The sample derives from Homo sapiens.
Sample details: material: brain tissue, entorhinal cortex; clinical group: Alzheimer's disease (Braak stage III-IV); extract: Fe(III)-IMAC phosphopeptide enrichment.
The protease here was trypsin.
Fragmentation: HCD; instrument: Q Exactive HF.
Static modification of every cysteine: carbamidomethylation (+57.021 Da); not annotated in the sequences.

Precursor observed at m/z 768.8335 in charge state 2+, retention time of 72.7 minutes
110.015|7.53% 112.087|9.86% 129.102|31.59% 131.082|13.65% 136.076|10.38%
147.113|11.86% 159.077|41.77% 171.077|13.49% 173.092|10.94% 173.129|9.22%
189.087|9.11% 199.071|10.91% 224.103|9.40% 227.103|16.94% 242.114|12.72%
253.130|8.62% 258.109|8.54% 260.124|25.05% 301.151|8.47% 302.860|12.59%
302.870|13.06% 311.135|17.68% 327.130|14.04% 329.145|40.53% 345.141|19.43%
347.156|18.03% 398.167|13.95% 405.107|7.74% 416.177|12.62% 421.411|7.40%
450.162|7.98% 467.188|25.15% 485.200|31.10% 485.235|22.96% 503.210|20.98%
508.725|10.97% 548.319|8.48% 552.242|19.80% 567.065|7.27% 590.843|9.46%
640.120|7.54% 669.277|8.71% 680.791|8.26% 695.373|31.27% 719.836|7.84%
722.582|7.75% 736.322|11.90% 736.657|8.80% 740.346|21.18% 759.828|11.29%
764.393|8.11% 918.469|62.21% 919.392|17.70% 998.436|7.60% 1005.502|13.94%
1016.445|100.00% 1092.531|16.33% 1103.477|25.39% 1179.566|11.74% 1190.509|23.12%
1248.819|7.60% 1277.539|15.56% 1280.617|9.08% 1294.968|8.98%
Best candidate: SATSSSPGS(ph)PLHSLE
How sure: toss-up, 50%
Lower-ranked matches: SATSSSPGS(ph)PIHSLE, toss-up, 50%
Neutral mass: 1535.652 Da
What each peak is (best match):
131.082	a2
159.077	b2
171.077	TS-18 internal
173.092	AT internal
189.087	TS internal
242.114	b3-18
260.124	b3
329.145	b4-18
347.156	b4
416.177	b5-18
485.235	y4
503.210	b6-18
508.725	y9(2+)
548.319	PLHSL internal
552.242	y10(2+)
669.277	PGS(ph)PLH internal
680.791	y13-18(2+)
695.373	y6
759.828	parent-18(2+)
764.393	y7-98
918.469	y9-98
919.392	y8
998.436	y9-18
1005.502	y10-98
1016.445	y9
1092.531	y11-98
1103.477	y10
1179.566	y12-98
1190.509	y11
1277.539	y12
1280.617	y13-98